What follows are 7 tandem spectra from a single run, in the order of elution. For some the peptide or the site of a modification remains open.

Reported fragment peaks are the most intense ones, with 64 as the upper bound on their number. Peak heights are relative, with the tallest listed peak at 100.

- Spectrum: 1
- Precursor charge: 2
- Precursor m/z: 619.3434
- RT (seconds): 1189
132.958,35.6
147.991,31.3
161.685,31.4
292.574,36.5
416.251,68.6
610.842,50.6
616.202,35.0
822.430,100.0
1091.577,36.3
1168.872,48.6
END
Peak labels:
y4: 416.25
b7: 822.43
b10 +PAT: 1091.58
parent-NH3++: 610.84
Suggested sequence: VRPQGHFPATK
P(correct): 0.60
Competing matches: other (0.40)
Neutral mass: 1236.672 Da

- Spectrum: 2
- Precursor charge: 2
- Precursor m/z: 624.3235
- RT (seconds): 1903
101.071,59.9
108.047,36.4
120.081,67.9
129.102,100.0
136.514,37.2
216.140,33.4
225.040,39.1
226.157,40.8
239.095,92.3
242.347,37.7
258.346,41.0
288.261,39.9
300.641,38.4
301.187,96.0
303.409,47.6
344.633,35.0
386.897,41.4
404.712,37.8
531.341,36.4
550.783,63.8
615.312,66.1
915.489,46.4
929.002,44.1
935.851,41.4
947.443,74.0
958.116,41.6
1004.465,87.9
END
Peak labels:
y3 +GPK: 301.19
y8: 915.49
y10++ +GQ: 550.78
b8: 947.44
b9 +G: 1004.47
y1-H2O: 129.10
parent-H2O++: 615.31
imm. Q: 101.07
imm. F: 120.08
Suggested sequence: FGQSIREEGPK
P(correct): 0.90
Competing matches: none in contention
Matched intensity: 46% | From protein: Phospho-N-acetylmuramoyl-pentapeptide-transferase (mraY, A0ABN3Z947) | Taxon: Bacillus atrophaeus | Neutral mass: 1246.632 Da | Residues the ladder does not order: G2-Q3, S4-E8, P10-K11

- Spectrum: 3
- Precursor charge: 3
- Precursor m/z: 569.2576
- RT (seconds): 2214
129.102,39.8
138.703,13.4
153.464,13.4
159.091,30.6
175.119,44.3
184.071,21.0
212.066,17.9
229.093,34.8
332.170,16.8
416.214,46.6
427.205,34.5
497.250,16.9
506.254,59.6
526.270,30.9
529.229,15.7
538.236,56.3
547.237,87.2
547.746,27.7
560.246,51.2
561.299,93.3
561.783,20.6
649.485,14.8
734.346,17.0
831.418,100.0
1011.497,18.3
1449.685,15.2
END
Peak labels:
y1 +R: 175.12
y3 +HD: 427.21
y4 +V: 526.27
y5++ +H: 332.17
y7 +PA: 831.42
y7++: 416.21
b2 +NN: 229.09
b2-NH3: 212.07
imm. W: 159.09
Suggested sequence: NNNWNTMPAHVHDR
P(correct): 0.90
Competing matches: none in contention
Matched intensity: 38% | From protein: 4-deoxy-L-threo-5-hexosulose-uronate ketol-isomerase (kduI, A0ABM5LXV4) | Taxon: Bacillus atrophaeus | Neutral mass: 1704.751 Da | Residues the ladder does not order: N3-M7, P8-A9, H12-D13

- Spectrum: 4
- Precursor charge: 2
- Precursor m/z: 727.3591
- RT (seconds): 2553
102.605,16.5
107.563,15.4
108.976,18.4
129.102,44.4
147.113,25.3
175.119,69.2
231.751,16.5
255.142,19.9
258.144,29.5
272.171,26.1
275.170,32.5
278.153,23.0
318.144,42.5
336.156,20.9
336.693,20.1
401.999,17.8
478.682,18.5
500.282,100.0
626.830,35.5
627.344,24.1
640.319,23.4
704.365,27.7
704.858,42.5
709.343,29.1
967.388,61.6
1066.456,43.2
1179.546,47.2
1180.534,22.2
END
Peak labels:
y1 +K: 147.11
y2 +Q: 275.17
b8: 967.39
b9 +V: 1066.46
b10 +L: 1179.55
y1-H2O: 129.10
y2-NH3: 258.14
Suggested sequence: AAC(+57.02)RTEYDVLQK
P(correct): 0.90
Competing matches: none in contention
Matched intensity: 31% | From protein: Aminohydrolase (BATR1942_04195, A0ABM5LV14) | Taxon: Bacillus atrophaeus | Neutral mass: 1452.704 Da | Residues the ladder does not order: A1-D8

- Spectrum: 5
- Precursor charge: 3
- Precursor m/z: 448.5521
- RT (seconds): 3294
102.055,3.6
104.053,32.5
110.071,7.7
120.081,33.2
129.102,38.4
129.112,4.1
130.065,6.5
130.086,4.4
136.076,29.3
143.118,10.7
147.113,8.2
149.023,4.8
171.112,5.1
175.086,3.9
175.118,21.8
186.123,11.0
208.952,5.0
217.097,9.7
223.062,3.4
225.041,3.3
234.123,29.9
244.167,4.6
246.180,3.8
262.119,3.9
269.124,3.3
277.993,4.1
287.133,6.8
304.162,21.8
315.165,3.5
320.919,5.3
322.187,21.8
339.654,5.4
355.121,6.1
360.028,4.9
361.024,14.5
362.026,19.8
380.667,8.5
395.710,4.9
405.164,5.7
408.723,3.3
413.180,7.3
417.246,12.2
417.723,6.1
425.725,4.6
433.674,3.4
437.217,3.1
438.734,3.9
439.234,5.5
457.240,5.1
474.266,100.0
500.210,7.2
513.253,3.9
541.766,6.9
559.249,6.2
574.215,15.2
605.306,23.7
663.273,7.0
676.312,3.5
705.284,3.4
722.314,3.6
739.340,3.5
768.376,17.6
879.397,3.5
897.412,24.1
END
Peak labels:
y1 +R: 175.12
y2 +E: 304.16
y3 +I: 417.25
y4 +G: 474.27
y5 +M: 605.31
y6 +Y: 768.38
y7 +E: 897.41
y8++ +K: 513.25
y9++ +G: 541.77
b2 +NF: 262.12
b6: 739.34
y2-NH3: 287.13
y4-NH3: 457.24
y7-H2O: 879.40
b5-NH3: 559.25
b6-NH3: 722.31
a2: 234.12
internal GI-CO: 143.12
internal GI: 171.11
internal GK: 186.12
internal GKE: 315.17
imm. E: 102.06
imm. M: 104.05
imm. F: 120.08
imm. R: 129.11
imm. Y: 136.08
Suggested sequence: NFGKEYMGIER
P(correct): 0.99
Competing matches: none in contention
Matched intensity: 60% | From protein: thioredoxin-dependent peroxiredoxin (BATR1942_01935, A0ABM5LUJ2) | Taxon: Bacillus atrophaeus | Neutral mass: 1342.634 Da | Residues the ladder does not order: N1-F2

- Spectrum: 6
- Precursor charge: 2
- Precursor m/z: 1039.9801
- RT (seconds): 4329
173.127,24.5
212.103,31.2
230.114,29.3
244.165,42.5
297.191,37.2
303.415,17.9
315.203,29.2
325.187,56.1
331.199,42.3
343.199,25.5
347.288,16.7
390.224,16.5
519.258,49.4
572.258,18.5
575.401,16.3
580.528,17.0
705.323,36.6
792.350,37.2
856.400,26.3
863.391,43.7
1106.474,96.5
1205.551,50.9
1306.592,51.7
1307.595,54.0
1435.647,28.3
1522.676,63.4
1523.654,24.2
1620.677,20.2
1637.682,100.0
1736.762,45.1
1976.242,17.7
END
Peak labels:
y2 +PK: 244.17
y3 +S: 331.20
y5 +GM: 519.26
y7 +GE: 705.32
y8 +S: 792.35
y9 +A: 863.39
y11 +NE: 1106.47
y12 +V: 1205.55
y13 +T: 1306.59
y14 +E: 1435.65
y15 +S: 1522.68
y16 +D: 1637.68
y17 +V: 1736.76
b3 +AAS: 230.11
b4 +I: 343.20
y16-NH3: 1620.68
b3-H2O: 212.10
b4-H2O: 325.19
b9-H2O: 856.40
a4: 315.20
y13 isotope: 1307.60
Suggested sequence: AASIVDSETVNEASGEGMSPK
P(correct): 0.99
Competing matches: none in contention
Matched intensity: 82% | From protein: Hydrolase involved in teichuronic acid synthesis (BATR1942_15675, A0ABM5M1M2) | Taxon: Bacillus atrophaeus | Neutral mass: 2077.946 Da | Residues the ladder does not order: A1-S3, N11-E12, G15-E16, G17-M18, P20-K21

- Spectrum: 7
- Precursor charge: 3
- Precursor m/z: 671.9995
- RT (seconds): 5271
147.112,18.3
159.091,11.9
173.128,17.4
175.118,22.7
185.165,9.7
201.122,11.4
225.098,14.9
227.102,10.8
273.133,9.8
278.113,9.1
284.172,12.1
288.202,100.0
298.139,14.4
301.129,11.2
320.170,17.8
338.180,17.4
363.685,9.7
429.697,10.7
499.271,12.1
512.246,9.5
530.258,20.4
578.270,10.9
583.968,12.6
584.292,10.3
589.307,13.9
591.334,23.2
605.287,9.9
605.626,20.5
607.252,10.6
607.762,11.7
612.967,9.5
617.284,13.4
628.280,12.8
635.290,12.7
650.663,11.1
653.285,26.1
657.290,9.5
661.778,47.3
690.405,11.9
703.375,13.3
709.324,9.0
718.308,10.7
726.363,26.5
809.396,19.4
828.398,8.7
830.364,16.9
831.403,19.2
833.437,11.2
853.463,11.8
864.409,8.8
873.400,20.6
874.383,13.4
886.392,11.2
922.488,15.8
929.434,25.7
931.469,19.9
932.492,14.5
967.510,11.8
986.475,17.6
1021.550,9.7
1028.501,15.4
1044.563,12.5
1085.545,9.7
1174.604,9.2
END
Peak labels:
y1 +R: 175.12
y2 +L: 288.20
y4 +WD: 589.31
y5 +H: 726.36
y5++: 363.69
y6 +M(+15.99): 873.40
y7 +L: 986.48
y8 +V: 1085.55
y14+++: 605.29
b2 +IS: 201.12
b3 +H: 338.18
b7: 830.36
b8 +V: 929.43
b9 +V: 1028.50
y6-CH4SO: 809.40
y7-CH4SO: 922.49
y8-CH4SO: 1021.55
y9-NH3++: 584.29
b3-H2O: 320.17
a2: 173.13
parent-CH4SO+++: 650.66
imm. W: 159.09
y14+++ isotope: 605.63
Suggested sequence: ISHYEEAVVLM(+15.99)HWDLR
P(correct): 0.99
Competing matches: none in contention
Matched intensity: 45% | From protein: Metal-dependent carboxypeptidase (BATR1942_08895, A0ABN3ZD92) | Taxon: Bacillus atrophaeus | Neutral mass: 2012.977 Da | Residues the ladder does not order: I1-S2, Y4-A7, W13-D14

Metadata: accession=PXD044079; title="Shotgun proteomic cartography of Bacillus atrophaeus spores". The sample was taken from Bacillus atrophaeus ATCC 9372. Sample details: strain: ATCC 9372; material: spores; extract: SDS-PAGE single band, trypsin digest. Proteolysis was carried out with trypsin. The instrument in this experiment was Q Exactive HF.